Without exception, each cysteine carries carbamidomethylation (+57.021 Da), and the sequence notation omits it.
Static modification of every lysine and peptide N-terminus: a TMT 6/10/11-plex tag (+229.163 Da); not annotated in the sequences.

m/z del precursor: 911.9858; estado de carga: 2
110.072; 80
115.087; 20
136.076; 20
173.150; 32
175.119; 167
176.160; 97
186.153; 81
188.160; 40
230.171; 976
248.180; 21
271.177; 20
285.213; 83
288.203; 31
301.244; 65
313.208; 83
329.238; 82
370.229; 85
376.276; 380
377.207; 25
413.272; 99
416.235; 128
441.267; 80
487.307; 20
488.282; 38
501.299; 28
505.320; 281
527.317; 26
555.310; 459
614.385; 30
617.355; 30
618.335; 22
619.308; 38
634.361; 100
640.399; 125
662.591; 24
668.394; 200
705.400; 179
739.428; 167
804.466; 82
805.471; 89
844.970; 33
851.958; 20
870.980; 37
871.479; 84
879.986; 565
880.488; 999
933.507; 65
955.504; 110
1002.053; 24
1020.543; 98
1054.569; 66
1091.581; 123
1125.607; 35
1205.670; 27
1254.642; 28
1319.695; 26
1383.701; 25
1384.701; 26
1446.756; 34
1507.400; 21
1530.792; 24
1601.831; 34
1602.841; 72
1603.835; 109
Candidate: M[Oxidation]GANIASEVAEEK
Reliability: confident, 99%
Modified residues: oxidation on M1
Formula: C71[13C]8H133N17[15N]2O27S
Theoretical neutral mass: 1821.9548 Da
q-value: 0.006
Protein: Glycerol-3-phosphate dehydrogenase [NAD(+)], cytoplasmic (Gpd1, P13707)
Precursor neutral mass: 1821.957 Da
Termini: one end was not made by the enzyme
Order taken from the database: G2-N4
Labelled peaks:
mz,ion
376.276,y1 +K
505.320,y2 +E
634.361,y3 +E
705.400,y4 +A
804.466,y5 +V
933.507,y6 +E
1020.543,y7 +S
1091.581,y8 +A
1446.756,y12
377.207,b1 +M[Oxidation]
619.308,b4 +GAN
487.307,y2-18
370.229,b2-64
441.267,b3-64
555.310,b4-64
668.394,b5-64
739.428,b6-64
955.504,b8-64
1054.569,b9-64
1125.607,b10-64
1383.701,b12-64
879.986,precursor-64^2
230.171,whole tag
880.488,precursor-64^2 M+1
1384.701,b12-64 M+1

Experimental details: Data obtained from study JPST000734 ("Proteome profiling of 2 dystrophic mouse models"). The sample under study is from Mus musculus. Conditions of this sample: strain: C57BL/6 background; material: tibialis anterior muscle; health: mixed: healthy and Duchenne muscular dystrophy models; time: 80 weeks of age; multiplexed genotypes: wild type, mdx, mdx52 (3 mice each); fraction: IEF fraction 41. enzyme=trypsin. Fragmentation by HCD; spectra measured on Q Exactive.